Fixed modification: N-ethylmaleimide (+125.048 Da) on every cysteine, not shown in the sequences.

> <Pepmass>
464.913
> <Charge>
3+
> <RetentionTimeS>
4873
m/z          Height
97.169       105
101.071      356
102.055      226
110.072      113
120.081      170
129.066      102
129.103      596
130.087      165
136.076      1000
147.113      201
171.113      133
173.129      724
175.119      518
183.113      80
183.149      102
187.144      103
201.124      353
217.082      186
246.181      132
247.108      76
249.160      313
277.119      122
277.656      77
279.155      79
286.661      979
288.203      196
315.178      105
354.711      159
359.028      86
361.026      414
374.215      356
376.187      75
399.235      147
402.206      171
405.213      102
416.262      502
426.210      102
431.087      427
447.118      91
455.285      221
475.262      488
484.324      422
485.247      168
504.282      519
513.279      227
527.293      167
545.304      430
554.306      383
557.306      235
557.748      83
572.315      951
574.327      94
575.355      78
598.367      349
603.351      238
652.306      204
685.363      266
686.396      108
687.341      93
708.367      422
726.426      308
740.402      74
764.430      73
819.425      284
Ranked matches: {"GTRLEQYEQIR": "near certain, 99%"}
PTMs: none
Monoisotopic mass: 1391.7157 Da
Intensity explained: 28%
Bonds covered: 7 of 10
Protein's organism: Drosophila melanogaster
Residues the ladder does not order: G1-R3, L4-E5
Peak assignments:
  101.07 immonium Q
  102.06 immonium E
  136.08 immonium Y
  175.12 y1
  279.16 b5++
  288.20 y2
  315.18 b3
  399.24 y3-NH3
  416.26 y3
  527.29 y4-H2O
  545.30 y4
  557.31 b5
  685.36 b6
  708.37 y5

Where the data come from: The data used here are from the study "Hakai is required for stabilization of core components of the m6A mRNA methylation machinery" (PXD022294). Sample from Drosophila melanogaster. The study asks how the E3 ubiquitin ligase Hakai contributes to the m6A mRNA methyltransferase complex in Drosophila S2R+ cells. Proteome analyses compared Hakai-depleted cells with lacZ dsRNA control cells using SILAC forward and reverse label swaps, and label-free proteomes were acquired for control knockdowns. Sample details: strain: S2R+; material: cells; genotype: control knockdown (lacZ dsRNA). For digestion, trypsin was used. MS instrument: Q Exactive Plus | fragmentation: HCD.